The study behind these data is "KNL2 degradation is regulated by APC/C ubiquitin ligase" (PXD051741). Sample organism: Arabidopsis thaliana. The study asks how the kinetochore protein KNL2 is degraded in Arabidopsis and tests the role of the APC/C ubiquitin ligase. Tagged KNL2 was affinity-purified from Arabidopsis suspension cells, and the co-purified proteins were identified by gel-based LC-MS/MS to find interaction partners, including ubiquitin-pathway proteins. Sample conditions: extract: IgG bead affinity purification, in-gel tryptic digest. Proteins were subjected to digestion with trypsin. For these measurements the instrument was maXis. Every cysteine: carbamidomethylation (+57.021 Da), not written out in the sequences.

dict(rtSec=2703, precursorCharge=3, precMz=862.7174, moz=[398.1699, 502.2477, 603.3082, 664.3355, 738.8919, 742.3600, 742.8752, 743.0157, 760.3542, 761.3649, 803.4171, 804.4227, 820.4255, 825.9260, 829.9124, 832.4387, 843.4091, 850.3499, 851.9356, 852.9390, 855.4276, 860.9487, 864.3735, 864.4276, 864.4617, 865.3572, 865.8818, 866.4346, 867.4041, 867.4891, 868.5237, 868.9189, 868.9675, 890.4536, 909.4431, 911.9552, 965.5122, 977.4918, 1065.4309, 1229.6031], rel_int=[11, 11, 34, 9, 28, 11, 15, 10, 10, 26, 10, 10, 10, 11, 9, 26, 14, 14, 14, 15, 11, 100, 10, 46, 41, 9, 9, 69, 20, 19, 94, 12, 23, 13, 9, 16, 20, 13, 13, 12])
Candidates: {"EGFNPSM[Oxidation]ASQPGQDFSSSLPTETR": "fairly high, 90%"}
Molecular formula: C108H164N30O42S | Theoretical neutral mass: 2585.1340 Da | Mass error: -1.4 ppm | Bond coverage: 6 of 23 | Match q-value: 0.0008 | Measured neutral mass: 2585.130 Da
Matched peaks: y5 = 603.3082, y14²⁺ = 761.3649, y7 = 803.4171, y7 M+1 = 804.4227, b8 = 850.3499, y16²⁺ = 868.9189, y8 = 890.4536, y9 = 977.4918, b10 = 1065.4309